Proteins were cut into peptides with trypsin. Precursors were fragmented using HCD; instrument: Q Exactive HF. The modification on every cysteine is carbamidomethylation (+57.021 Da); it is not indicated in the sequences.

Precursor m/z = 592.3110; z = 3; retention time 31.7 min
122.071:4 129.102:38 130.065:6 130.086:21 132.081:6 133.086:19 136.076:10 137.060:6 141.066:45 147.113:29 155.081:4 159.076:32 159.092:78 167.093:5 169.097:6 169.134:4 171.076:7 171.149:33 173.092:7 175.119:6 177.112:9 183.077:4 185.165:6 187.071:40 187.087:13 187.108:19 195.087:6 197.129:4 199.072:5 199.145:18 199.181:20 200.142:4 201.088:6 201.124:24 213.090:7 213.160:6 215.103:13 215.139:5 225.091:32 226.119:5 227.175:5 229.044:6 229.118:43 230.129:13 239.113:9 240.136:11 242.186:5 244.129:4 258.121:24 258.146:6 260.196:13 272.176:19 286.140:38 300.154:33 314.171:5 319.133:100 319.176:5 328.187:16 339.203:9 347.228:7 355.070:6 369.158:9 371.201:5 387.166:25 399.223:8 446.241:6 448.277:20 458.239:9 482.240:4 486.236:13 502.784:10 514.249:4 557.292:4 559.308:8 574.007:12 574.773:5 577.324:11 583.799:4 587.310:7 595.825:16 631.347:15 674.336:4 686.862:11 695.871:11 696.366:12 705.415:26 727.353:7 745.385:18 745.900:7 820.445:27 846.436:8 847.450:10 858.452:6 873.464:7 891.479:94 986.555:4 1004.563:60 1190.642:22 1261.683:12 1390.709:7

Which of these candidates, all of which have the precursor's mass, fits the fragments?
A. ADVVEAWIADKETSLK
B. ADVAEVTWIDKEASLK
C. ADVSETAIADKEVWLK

Choose A, ADVVEAWIADKETSLK. Per candidate, the matched b and y ions number 21 for A, 8 for B and 5 for C.

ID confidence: 99%
Identified fragments: 891.479 y(8); 159.092 W immonium; 1004.563 y(9); 229.118 internal-VE; 187.071 b(2); 129.102 y(1)-H2O; 286.140 b(3); 300.154 internal-VEA; 171.149 internal-VV-CO; 159.076 a(2); 147.113 y(1); 820.445 y(7); 705.415 y(6); 387.166 internal-EAW; 201.124 internal-SL; 1190.642 y(10); 130.086 y(1)-NH3; 448.277 y(4); 187.108 internal-DV-CO; 199.145 internal-VV; 745.385 y(13) 2+; 328.187 internal-VVE; 595.825 y(10) 2+; 631.347 y(11) 2+; 215.103 internal-DV; 260.196 y(2); 486.236 internal-VEAW; 1261.683 y(11); 696.366 y(12) 2+ iso1; 695.871 y(12) 2+; 577.324 y(5); 686.862 y(12)-H2O 2+; 502.784 y(9) 2+; 369.158 internal-EAW-H2O; 399.223 internal-VVEA; 559.308 y(5)-H2O; 173.092 internal-EA-CO; 873.464 y(8)-H2O; 347.228 y(3); 1390.709 y(12); 587.310 y(10)-NH3 2+; 446.241 y(8) 2+; 258.146 a(3); 201.088 internal-EA; 242.186 y(2)-H2O; 314.171 internal-DVV; 514.249 b(5); 244.129 internal-DK; 183.077 internal-EA-H2O; 986.555 y(9)-H2O